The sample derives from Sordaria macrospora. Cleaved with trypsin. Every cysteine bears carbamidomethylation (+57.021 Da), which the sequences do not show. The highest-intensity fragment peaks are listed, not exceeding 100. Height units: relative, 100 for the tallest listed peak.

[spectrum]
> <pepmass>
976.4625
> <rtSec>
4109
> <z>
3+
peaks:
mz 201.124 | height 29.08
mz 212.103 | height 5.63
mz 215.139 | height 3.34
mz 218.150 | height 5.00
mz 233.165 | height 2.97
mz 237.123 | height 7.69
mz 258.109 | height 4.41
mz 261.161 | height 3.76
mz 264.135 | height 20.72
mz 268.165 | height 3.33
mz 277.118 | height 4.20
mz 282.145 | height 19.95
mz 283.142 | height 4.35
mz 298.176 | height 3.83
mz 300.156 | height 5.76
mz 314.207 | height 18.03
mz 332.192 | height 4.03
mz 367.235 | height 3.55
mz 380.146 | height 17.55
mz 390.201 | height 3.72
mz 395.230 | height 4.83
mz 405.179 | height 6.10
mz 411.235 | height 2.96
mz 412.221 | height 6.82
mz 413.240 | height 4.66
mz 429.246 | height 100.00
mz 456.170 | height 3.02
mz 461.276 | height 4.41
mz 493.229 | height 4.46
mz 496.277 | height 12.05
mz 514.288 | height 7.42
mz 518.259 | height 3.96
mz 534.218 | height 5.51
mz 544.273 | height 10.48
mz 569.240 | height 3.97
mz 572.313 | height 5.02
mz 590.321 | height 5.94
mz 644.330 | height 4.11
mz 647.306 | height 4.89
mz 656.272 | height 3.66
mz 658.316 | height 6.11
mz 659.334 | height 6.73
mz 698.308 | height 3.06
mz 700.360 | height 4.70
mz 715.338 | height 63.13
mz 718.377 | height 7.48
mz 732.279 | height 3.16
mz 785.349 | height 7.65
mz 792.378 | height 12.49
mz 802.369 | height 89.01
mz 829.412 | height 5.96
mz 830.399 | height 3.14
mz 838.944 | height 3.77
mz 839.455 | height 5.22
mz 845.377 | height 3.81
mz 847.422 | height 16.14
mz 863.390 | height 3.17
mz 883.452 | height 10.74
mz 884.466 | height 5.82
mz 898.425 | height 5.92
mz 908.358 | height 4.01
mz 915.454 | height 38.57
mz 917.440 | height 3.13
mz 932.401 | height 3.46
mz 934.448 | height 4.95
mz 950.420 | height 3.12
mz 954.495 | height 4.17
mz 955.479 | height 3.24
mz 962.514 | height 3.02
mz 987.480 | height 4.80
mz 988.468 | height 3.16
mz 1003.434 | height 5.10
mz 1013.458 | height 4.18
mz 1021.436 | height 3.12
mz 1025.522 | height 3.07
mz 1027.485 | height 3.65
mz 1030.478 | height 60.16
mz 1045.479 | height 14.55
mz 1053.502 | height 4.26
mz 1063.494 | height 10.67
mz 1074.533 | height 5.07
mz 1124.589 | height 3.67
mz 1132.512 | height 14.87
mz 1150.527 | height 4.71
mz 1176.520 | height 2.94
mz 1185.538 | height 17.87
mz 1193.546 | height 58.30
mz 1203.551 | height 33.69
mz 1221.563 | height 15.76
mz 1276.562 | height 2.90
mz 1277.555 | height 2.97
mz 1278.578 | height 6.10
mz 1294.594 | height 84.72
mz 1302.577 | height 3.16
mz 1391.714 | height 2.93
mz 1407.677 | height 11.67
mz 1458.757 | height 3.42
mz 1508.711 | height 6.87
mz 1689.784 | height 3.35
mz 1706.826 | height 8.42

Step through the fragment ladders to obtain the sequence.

The precursor has m/z 976.4625 and charge 3+, which gives a neutral mass of 2926.366 Da.

y-ion series, C-terminus onward, starting at 19.018 (water plus a proton):
y2 218.150: +199.132 = a mass that would fit A + K
y3 332.192: +114.042 = N
y4 429.246: +97.054 = P
y5 544.273: +115.027 = D
y6 658.316: +114.043 = N
y7 715.338: +57.022 = G
y8 802.369: +87.031 = S
y9 915.454: +113.085 = L/I
y10 1030.478: +115.024 = D
y11 1193.546: +163.068 = Y
y12 1294.594: +101.048 = T
y13 1407.677: +113.083 = L/I
y14 1508.711: +101.034 = T
y16 1706.826: +198.115 = a mass that would fit P + T
Going from the last y ion to the whole peptide (MH+): 1220.55 = a gap of unknown composition

Reading from the N-terminal end, the b series starts at a proton (1.007):
b2 201.124: +200.117 = a mass that would fit L/I + S, or T + V
b3 314.207: +113.083 = L/I
b4 461.276: +147.069 = F
b5 590.321: +129.045 = E
b6 718.377: +128.056 = Q
b7 847.422: +129.045 = E
b8 934.448: +87.026 = S
b9 1063.494: +129.046 = E
b10 1150.527: +87.033 = S
b11 1221.563: +71.036 = A

Sequence with mass gaps: <200.117>LFEQESESA<198.115>TLTYDLSGNDPN<199.132>. Leu and Ile weigh the same, so both are written L.

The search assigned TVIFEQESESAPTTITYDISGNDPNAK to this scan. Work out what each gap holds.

TV accounts for the 200.117 gap (calc. 200.116).
PT accounts for the 198.115 gap (calc. 198.100).
AK accounts for the 199.132 gap (calc. 199.132).
Its calculated mass is 2926.372 Da, and the precursor gives 2926.366.

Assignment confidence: 99%
Fragment annotation: y2 (218.150); y3 (332.192); y4 (429.246); y5 (544.273); y6 (658.316); y7 (715.338); y8 (802.369); y9 (915.454); y10 (1030.478); y11 (1193.546); y12 (1294.594); y13 (1407.677); y14 (1508.711); y16 (1706.826); b2 (201.124); b3 (314.207); b4 (461.276); b5 (590.321); b6 (718.377); b7 (847.422); b8 (934.448); b9 (1063.494); b10 (1150.527); b11 (1221.563); y4-H2O (411.235); y4-NH3 (412.221); y7-NH3 (698.308); y8-NH3 (785.349); y9-NH3 (898.425); y10-NH3 (1013.458); y11-NH3 (1176.520); y12-NH3 (1277.555); y16-NH3 (1689.784); y19-H2O 2+ (988.468); b5-H2O (572.313); b6-H2O (700.360); b7-H2O (829.412); b7-NH3 (830.399); b9-H2O (1045.479); b10-H2O (1132.512); b11-H2O (1203.551); int(PN) (212.103); int(TI) (215.139); int(IF-CO) (233.165); int(EQ) (258.109); int(IF) (261.161); int(FE) (277.118); int(PTT-H2O) (282.145); int(PNA) (283.142); int(PTT) (300.156); int(TYD) (380.146); int(IFE) (390.201); int(FEQ) (405.179); int(PTTI) (413.240); int(ITYD) (493.229); int(PTTIT) (514.288); int(IFEQ) (518.259); int(FEQE) (534.218)